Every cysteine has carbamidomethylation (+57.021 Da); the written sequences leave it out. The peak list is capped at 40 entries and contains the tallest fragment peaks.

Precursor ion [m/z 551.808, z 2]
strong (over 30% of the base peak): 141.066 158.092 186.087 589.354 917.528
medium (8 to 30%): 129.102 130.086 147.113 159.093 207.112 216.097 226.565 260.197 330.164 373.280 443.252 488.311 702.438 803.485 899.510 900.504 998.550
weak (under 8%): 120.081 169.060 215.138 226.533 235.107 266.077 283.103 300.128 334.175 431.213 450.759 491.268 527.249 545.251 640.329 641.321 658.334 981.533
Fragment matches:
y1-H2O 129.10
y1-NH3 130.09
y1 147.11
a2 158.09
b2-NH3 169.06
b2 186.09
internal-TL 215.14
internal-NT 216.10
y2 260.20
b3-NH3 283.10
b3 300.13
internal-LTD 330.16
y3 373.28
internal-TLTD 431.21
internal-LTDI 443.25
y8-NH3 2+ 450.76
y4 488.31
y5 589.35
y6 702.44
y7 803.49
y8-H2O 899.51
y8-NH3 900.50
y8 917.53
Likeliest peptide: NANTLTDIIK
Estimated confidence: 99%
Lower-ranked matches: none
Modifications: none | Molecular formula: C47H83N13O17 | Monoisotopic mass: 1101.6030 Da | Matched intensity: 74% | Bond coverage: 8 of 9 | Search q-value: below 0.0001 | Precursor neutral mass: 1101.601 Da

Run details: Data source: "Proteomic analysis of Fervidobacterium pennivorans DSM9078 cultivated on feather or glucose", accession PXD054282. The sample derives from Fervidobacterium pennivorans DSM 9078. Proteins were extracted by bead-beating, briefly run into SDS-PAGE as a single band, alkylated and digested with trypsin. Peptides were analysed on an Orbitrap Exploris 480 in data-dependent mode and quantified by spectral counting. Sample conditions: strain: DSM 9078; genome: CP003260. Peptides were produced with trypsin as the protease. Data acquired on Orbitrap Exploris 480.